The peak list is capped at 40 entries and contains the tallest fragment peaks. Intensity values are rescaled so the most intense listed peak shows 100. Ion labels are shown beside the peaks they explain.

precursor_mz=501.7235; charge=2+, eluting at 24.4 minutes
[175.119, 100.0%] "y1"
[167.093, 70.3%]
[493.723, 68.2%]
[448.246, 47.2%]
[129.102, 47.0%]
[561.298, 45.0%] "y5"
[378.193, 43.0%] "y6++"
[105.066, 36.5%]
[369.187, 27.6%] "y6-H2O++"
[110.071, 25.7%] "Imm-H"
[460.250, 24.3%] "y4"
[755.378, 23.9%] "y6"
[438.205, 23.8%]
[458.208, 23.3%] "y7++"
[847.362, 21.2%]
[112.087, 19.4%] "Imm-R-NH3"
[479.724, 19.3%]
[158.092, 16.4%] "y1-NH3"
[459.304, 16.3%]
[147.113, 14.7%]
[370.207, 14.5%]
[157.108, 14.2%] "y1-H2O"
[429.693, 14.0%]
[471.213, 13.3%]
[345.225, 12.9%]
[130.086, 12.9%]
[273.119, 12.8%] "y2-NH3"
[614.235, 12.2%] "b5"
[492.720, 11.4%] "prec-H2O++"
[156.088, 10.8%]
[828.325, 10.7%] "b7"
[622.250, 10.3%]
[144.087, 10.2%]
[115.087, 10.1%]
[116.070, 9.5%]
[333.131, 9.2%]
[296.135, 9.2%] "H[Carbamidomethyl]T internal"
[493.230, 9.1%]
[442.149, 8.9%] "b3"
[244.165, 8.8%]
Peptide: SC[Carbamidomethyl]H[Carbamidomethyl]TAVDR - 0.90
Chemical formula: C38H63N15O15S | Calculated monoisotopic mass: 1001.4349 Da | Mass error: -2.4 ppm | Explained intensity: 46% | Cleavages seen: 6 of 7 | Measured neutral mass: 1001.432 Da | Residues the ladder does not order: V6-D7

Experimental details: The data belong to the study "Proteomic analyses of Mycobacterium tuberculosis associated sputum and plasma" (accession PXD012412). The study covers Mycobacterium tuberculosis and Homo sapiens. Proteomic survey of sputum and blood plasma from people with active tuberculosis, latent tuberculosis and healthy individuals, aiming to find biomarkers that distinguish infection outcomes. Conditions of this sample: extract: FASP tryptic digest. Enzyme: trypsin. Measured on Q Exactive (HCD).